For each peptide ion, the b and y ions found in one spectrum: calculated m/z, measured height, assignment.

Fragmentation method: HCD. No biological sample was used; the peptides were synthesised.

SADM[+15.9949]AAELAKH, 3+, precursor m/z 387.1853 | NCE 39
(156.077; 100) y1
(159.076; 17) b2
(234.650; 1) y4++
(274.103; 10) b3
(284.172; 11) y2
(334.690; 2) y6++
(355.209; 12) y3
(370.208; 1) y7++
(421.139; 5) b4
(468.293; 7) y4
(492.176; 2) b5
(597.336; 5) y5
(668.373; 4) y6
(739.410; 4) y7

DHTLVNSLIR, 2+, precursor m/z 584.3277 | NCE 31
(175.119; 8) y1
(253.093; 100) b2
(288.203; 2) y2
(354.141; 22) b3
(401.287; 1) y3
(467.225; 6) b4
(488.319; 4) y4
(497.272; 1) b9++
(526.814; 8) y9++
(602.362; 21) y5
(680.336; 1) b6
(701.430; 32) y6
(767.368; 1) b7
(814.515; 43) y7
(880.452; 1) b8
(915.562; 69) y8
(993.536; 1) b9

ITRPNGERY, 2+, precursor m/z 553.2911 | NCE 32
(182.081; 9) y1
(215.139; 13) b2
(338.182; 21) y2
(371.240; 31) b3
(446.225; 7) y7++
(462.754; 35) b8++
(496.749; 6) y8++
(524.246; 7) y4
(735.342; 100) y6
(768.400; 37) b7

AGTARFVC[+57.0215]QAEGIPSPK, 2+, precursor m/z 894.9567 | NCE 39
(129.066; 1) b2
(147.113; 18) y1
(230.114; 12) b3
(244.166; 100) y2
(301.151; 2) b4
(331.198; 17) y3
(428.250; 21) y4
(432.213; 1) b8++
(457.252; 7) b5
(496.243; 3) b9++
(531.761; 3) b10++
(541.334; 1) y5
(598.356; 2) y6
(604.320; 2) b6
(703.389; 10) b7
(727.398; 1) y7
(863.419; 6) b8
(991.478; 6) b9
(1062.515; 4) b10
(1191.557; 11) b11
(1248.579; 34) b12
(1361.663; 8) b13
(1545.748; 2) b15
(1559.800; 1) y14

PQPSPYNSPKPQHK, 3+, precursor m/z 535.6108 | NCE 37
(147.113; 27) y1
(226.119; 100) b2
(284.172; 19) y2
(468.257; 10) y8++
(509.283; 37) y4
(549.788; 13) y9++
(598.315; 60) y10++
(641.831; 17) y11++
(690.357; 20) y12++
(734.431; 25) y6
(821.463; 12) y7
(935.506; 14) y8
(1098.569; 14) y9

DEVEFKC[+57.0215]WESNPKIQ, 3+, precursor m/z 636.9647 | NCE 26
(147.076; 54) y1
(243.158; 3) y4++
(245.077; 100) b2
(260.160; 15) y2
(344.145; 18) b3
(388.255; 4) y3
(473.188; 7) b4
(485.308; 65) y4
(547.734; 3) b8++
(599.351; 14) y5
(620.256; 3) b5
(645.319; 11) y10++
(686.383; 32) y6
(718.853; 38) y11++
(783.375; 54) y12++
(815.426; 11) y7
(832.909; 53) y13++
(908.382; 6) b7
(1094.461; 7) b8
(1161.536; 5) y9

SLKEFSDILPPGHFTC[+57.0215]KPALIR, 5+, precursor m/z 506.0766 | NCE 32
(175.119; 8) y1
(201.123; 14) b2
(233.162; 2) y6+++
(285.192; 22) y5++
(288.203; 2) y2
(329.218; 2) b3
(349.240; 1) y6++
(401.287; 6) y3
(404.198; 4) b7++
(414.897; 3) y10+++
(429.255; 3) y7++
(433.905; 2) y11+++
(458.261; 7) b4
(466.255; 24) y12+++
(472.324; 9) y4
(479.779; 2) y8++
(498.606; 100) y13+++
(553.313; 5) y9++
(569.377; 72) y5
(605.329; 7) b5
(621.842; 10) y10++
(650.353; 11) y11++
(690.372; 5) y18+++
(692.361; 4) b6
(697.472; 4) y6
(698.880; 59) y12++
(747.406; 33) y13++
(803.948; 1) y14++
(807.388; 33) b7
(857.503; 5) y7
(920.472; 13) b8
(958.550; 6) y8
(1105.619; 5) y9

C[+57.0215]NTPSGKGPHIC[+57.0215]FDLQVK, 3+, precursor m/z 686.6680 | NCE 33
(147.113; 51) y1
(246.181; 39) y2
(275.081; 100) b2
(374.240; 6) y3
(376.129; 67) b3
(487.324; 38) y4
(628.826; 5) y10++
(657.337; 12) y11++
(721.385; 11) y12++
(749.419; 12) y6
(749.895; 20) y13++
(786.340; 13) b14++
(793.411; 30) y14++
(841.938; 98) y15++
(892.462; 20) y16++
(909.450; 38) y7
(1022.534; 18) y8
(1159.593; 5) y9
(1256.646; 5) y10
(1313.667; 13) y11

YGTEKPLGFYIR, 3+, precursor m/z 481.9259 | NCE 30
(175.119; 7) y1
(221.092; 13) b2
(288.203; 6) y2
(299.671; 2) y4++
(322.140; 1) b3
(433.250; 8) y7++
(451.266; 20) y3
(497.298; 14) y8++
(561.819; 2) y9++
(598.335; 10) y4
(612.343; 10) y10++
(640.854; 45) y11++
(655.356; 33) y5
(768.440; 9) y6
(846.436; 2) b8
(865.493; 100) y7
(993.588; 5) y8
(1122.631; 1) y9

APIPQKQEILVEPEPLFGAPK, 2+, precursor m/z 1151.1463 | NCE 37
(147.113; 17) y1
(169.097; 40) b2
(244.166; 100) y2
(282.181; 11) b3
(315.203; 16) y3
(372.224; 34) y4
(379.234; 4) b4
(507.293; 4) b5
(519.293; 31) y5
(559.832; 1) b10++
(592.322; 1) y11++
(632.377; 3) y6
(635.388; 4) b6
(722.414; 1) b13++
(729.429; 54) y7
(763.446; 3) b7
(858.472; 3) y8
(892.489; 8) b8
(955.525; 42) y9
(1005.573; 7) b9
(1010.559; 2) y18++
(1084.567; 13) y10
(1118.657; 4) b10
(1183.636; 10) y11
(1217.725; 5) b11
(1296.720; 10) y12
(1346.768; 5) b12
(1409.804; 5) y13
(1538.846; 4) y14
(1572.863; 1) b14
(1666.905; 2) y15